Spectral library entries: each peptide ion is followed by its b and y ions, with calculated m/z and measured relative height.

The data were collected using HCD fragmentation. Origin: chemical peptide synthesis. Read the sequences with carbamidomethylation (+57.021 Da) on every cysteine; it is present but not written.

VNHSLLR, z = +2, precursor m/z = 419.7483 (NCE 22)
175.12 8 y1
214.12 15 b2
288.20 2 y2
313.19 100 y5 2+
351.18 16 b3
370.21 63 y6 2+
401.29 8 y3
438.21 3 b4
488.32 41 y4
551.29 2 b5
625.38 46 y5
664.38 3 b6
739.42 6 y6

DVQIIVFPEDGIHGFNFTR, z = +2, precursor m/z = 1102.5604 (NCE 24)
343.16 48 b3
456.25 52 b4
569.33 54 b5
668.40 42 b6
695.33 14 y12 2+
741.37 12 y6
768.87 20 y13 2+
815.47 21 b7
818.40 12 y14 2+
874.94 13 y15 2+
878.43 9 y7
1048.53 14 y9
1389.65 100 y12
1536.72 51 y13
1635.79 40 y14
1748.88 19 y15

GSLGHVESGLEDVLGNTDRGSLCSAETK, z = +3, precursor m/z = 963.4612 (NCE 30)
147.11 49 y1
248.16 67 y2
377.20 18 y3
452.23 100 b5
535.27 20 y5
551.29 50 b6
554.77 21 y10 2+
591.28 24 b12 2+
680.34 53 b7
695.30 17 y6
767.37 18 b8
854.42 66 y16 2+
937.47 17 b10
952.44 20 y9
1061.51 30 y20 2+
1097.54 22 b22 2+
1105.02 50 y21 2+
1108.54 29 y10
1169.55 74 y22 2+
1219.08 42 y23 2+
1280.61 28 b13
1495.68 40 y14
1608.76 18 y15

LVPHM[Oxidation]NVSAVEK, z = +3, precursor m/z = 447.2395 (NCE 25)
147.11 3 y1
213.16 14 b2
267.15 1 y5 2+
276.16 4 y2
354.68 1 b6 2+
375.22 2 y3
446.26 2 y4
447.22 6 y8 2+
447.27 1 b4
515.75 16 y9 2+
532.78 10 b10 2+
533.29 8 y5
564.28 100 y10 2+
613.81 2 y11 2+
632.36 1 y6
708.35 1 b6
746.40 3 y7
893.44 7 y8
894.45 4 b8
1030.50 1 y9

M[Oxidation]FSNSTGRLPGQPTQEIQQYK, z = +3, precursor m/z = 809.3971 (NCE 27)
147.11 8 y1
295.11 53 b2
310.18 11 y2
382.14 16 b3
438.23 7 y3
449.20 6 b8 2+
496.19 6 b4
505.74 7 b9 2+
566.29 12 y4
567.79 46 y9 2+
582.78 3 b11 2+
583.22 5 b5
631.82 2 y10 2+
646.81 14 b12 2+
679.38 9 y5
695.33 2 b13 2+
708.86 15 y12 2+
765.40 4 y13 2+
808.42 13 y6
871.96 16 y15 2+
874.41 2 b16 2+
897.39 5 b8
922.49 27 y16 2+
936.48 16 y7
966.00 38 y17 2+
1010.47 15 b9
1023.02 45 y18 2+
1037.53 10 y8
1059.01 9 b19 2+
1066.54 100 y19 2+
1107.53 2 b10
1134.58 68 y9
1140.07 12 y20 2+
1164.55 4 b11
1292.61 27 b12
1319.66 3 y11
1416.71 10 y12

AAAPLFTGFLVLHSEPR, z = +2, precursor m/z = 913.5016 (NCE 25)
143.08 4 b2
175.12 1 y1
214.12 5 b3
272.17 28 y2
311.17 5 b4
401.21 5 y3
424.26 8 b5
488.25 13 y4
571.32 13 b6
577.82 1 y10 2+
625.31 21 y5
628.34 2 y11 2+
672.37 7 b7
701.88 9 y12 2+
713.40 1 b14 2+
729.39 3 b8
738.39 18 y6
758.42 1 y13 2+
806.95 100 y14 2+
837.46 12 y7
842.46 22 y15 2+
876.46 4 b9
877.98 2 y16 2+
950.54 10 y8
989.55 3 b10
1088.61 3 b11
1097.61 5 y9
1154.63 18 y10
1201.70 3 b12
1255.68 20 y11
1338.76 3 b13
1402.75 9 y12
1425.79 1 b14
1515.83 2 y13
1554.83 5 b15
1612.88 4 y14
1683.92 1 y15

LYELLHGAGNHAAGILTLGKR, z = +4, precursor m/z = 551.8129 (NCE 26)
175.12 4 y1
180.62 1 y3 2+
237.16 2 y4 2+
277.15 20 b2
287.69 4 y5 2+
303.21 1 y2
344.23 3 y6 2+
360.24 12 y3
379.57 3 y11 3+
385.22 1 b6 2+
402.54 1 b11 3+
406.20 11 b3
413.73 1 b7 2+
429.28 1 y8 2+
436.59 1 y13 3+
449.25 1 b8 2+
460.27 1 y14 3+
464.80 6 y9 2+
468.91 2 b14 3+
473.32 10 y4
479.28 7 y15 3+
500.32 7 y10 2+
519.28 7 b4
524.96 28 y16 3+
534.78 1 b10 2+
562.66 18 y17 3+
568.85 2 y11 2+
574.37 17 y5
577.98 2 b17 3+
600.35 18 y18 3+
603.31 5 b11 2+
632.37 2 b5
638.83 4 b12 2+
643.37 100 y19 3+
654.38 2 y13 2+
674.34 1 b13 2+
687.45 11 y6
689.90 1 y14 2+
697.72 63 y20 3+
702.85 13 b14 2+
718.41 15 y15 2+
759.40 15 b15 2+
769.42 2 b6
786.94 7 y16 2+
800.54 2 y7
815.94 7 b16 2+
826.45 1 b7
843.48 2 y17 2+
857.56 7 y8
866.46 3 b17 2+
897.48 1 b8
928.59 9 y9
999.63 2 y10
1068.55 1 b10

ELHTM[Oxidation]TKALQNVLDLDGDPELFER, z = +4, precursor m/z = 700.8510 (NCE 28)
175.12 6 y1
304.16 3 y2
395.71 100 y6 2+
451.23 16 y3
461.57 3 b12 3+
564.31 20 y4
585.30 6 b10 2+
642.32 15 b11 2+
691.86 35 b12 2+
693.36 18 y5
748.40 12 b13 2+
790.41 68 y6
805.91 43 b14 2+
816.40 4 y14 2+
905.44 6 y7
919.97 9 b16 2+
962.46 13 y8
972.49 16 y17 2+
1005.99 15 b18 2+
1077.48 11 y9

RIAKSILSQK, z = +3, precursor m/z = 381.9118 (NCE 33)
138.09 1 y2 2+
147.11 37 y1
235.17 2 b4 2+
238.15 2 y4 2+
270.19 19 b2
275.17 21 y2
278.68 36 b5 2+
294.69 1 y5 2+
335.22 11 b6 2+
341.23 64 b3
362.20 91 y3
391.77 2 b7 2+
402.25 2 y7 2+
435.28 3 b8 2+
469.32 100 b4
475.29 97 y4
499.31 3 b9 2+
556.36 28 b5
588.37 16 y5
669.44 12 b6
675.40 16 y6
782.52 3 b7
803.50 1 y7
869.56 1 b8

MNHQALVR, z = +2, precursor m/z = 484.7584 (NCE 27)
175.12 13 y1
246.09 9 b2
274.19 5 y2
348.17 1 b6 2+
362.22 100 y6 2+
383.15 18 b3
387.27 6 y3
419.24 30 y7 2+
458.31 31 y4
511.21 6 b4
582.25 3 b5
586.37 49 y5
695.33 3 b6
723.43 32 y6
794.40 3 b7
837.47 8 y7

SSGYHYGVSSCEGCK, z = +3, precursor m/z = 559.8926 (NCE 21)
147.11 3 y1
175.07 24 b2
307.14 2 y2
327.12 9 y5 2+
348.14 1 b6 2+
364.16 11 y3
370.64 15 y6 2+
376.65 2 b7 2+
414.15 25 y7 2+
426.19 10 b8 2+
469.70 11 b9 2+
493.21 15 y4
513.22 4 b10 2+
532.22 3 b5
573.73 3 y10 2+
593.24 3 b11 2+
642.26 5 y11 2+
653.24 21 y5
657.76 2 b12 2+
686.27 1 b13 2+
695.28 2 b6
723.79 4 y12 2+
740.27 21 y6
752.30 100 b7
752.30 100 y13 2+
766.28 1 b14 2+
795.82 23 y14 2+
827.30 24 y7
851.37 27 b8
938.40 7 b9
983.39 2 y9
1025.43 3 b10
1146.46 1 y10

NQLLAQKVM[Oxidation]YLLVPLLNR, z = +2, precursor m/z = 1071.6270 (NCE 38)
175.12 15 y1
243.11 100 b2
289.16 6 y2
356.19 81 b3
402.25 4 y3
469.28 15 b4
515.33 1 y4
540.31 10 b5
612.38 76 y5
668.37 4 b6
711.45 21 y6
737.94 2 y12 2+
824.54 20 y7
895.54 7 b8
927.55 1 b16 2+
937.62 17 y8
1042.57 1 b9
1100.68 23 y9
1247.72 5 y10
1346.79 5 y11

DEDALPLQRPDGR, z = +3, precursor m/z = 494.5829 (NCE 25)
175.12 1 y1
232.14 10 y2
245.08 20 b2
300.66 1 y5 2+
360.10 12 b3
364.69 1 y6 2+
421.24 1 y7 2+
431.14 10 b4
444.22 1 y4
469.76 74 y8 2+
526.30 24 y9 2+
544.22 2 b5
561.82 32 y10 2+
619.34 100 y11 2+
683.86 1 y12 2+
938.52 1 y8